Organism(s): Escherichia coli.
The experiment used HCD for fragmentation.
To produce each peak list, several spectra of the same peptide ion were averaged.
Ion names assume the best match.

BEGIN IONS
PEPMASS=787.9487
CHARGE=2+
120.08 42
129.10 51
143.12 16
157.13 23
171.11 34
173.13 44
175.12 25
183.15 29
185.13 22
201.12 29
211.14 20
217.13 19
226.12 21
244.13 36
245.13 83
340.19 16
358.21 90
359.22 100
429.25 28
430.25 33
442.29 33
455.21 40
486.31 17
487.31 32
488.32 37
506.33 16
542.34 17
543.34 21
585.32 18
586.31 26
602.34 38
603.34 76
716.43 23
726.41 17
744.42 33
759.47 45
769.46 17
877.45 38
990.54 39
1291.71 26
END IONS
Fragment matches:
ion	m/z
F immonium	120.08
y8	990.54
y7	877.45
b2	171.11
y11	1291.71
y1	175.12
a2	143.12
Peptide call: VAISTLLNFIQEAR
Est. probability: 90%
Chemical formula: C71H119N19O21; Monoisotopic mass: 1573.8828 Da; Matched intensity: 16%; Protein's organism: Escherichia coli; Residues the ladder does not order: V1-A2, S4-L6, N8-A13